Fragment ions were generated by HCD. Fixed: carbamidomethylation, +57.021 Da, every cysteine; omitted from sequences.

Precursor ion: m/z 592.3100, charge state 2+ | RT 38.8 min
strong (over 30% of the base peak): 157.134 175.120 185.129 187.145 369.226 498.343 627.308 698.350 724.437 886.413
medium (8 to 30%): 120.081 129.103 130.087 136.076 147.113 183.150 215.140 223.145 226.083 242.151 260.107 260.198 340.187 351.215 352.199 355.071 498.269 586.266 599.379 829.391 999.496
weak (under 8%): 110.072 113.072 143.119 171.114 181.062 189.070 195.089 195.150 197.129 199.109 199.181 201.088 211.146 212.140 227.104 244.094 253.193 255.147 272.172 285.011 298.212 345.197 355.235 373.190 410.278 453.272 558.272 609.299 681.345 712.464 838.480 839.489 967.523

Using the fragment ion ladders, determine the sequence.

The precursor ion (m/z 592.3100, charge 2+) has a neutral mass of 1182.605 Da.

The y-ion series, read from the C-terminus, with a start of 19.018 (water plus a proton):
y1 175.120: +156.102 = R
y2 272.172: +97.052 = P
y3 369.226: +97.054 = P
y4 498.269: +129.043 = E
y5 627.308: +129.039 = E
y6 698.350: +71.042 = A
y7 829.391: +131.041 = M
y8 886.413: +57.022 = G
y9 999.496: +113.083 = L/I
Gap from the last y ion to MH+: 184.12 = a gap (could be A + L/I, in either order)

Start at 1.007 (a proton) and follow the b series from the N-terminus:
b2 185.129: +184.122 = a gap (could be A + L/I, in either order)
b3 298.212: +113.083 = L/I
b4 355.235: +57.023 = G

Together the steps give <184.122>LGMAEEPPR, with each open stretch written as its mass. Each L may be isoleucine.

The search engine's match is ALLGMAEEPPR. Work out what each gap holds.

AL weighs 184.121, for the gap of 184.122.
The peptide's calculated mass is 1182.607 Da.

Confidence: very high, 99%
Fragment annotation: 143.12 = internal LG-CO | 157.13 = a2 | 171.11 = internal LG | 175.12 = y1 | 185.13 = b2 | 189.07 = internal GM | 199.11 = internal EP-CO | 201.09 = internal AE | 227.10 = internal EP | 255.15 = y2-NH3 | 260.11 = internal GMA | 272.17 = y2 | 298.21 = b3 | 351.22 = y3-H2O | 352.20 = y3-NH3 | 355.24 = b4 | 369.23 = y3 | 373.19 = internal LGMA | 498.27 = y4 | 609.30 = y5-H2O | 627.31 = y5 | 698.35 = y6 | 829.39 = y7 | 886.41 = y8 | 999.50 = y9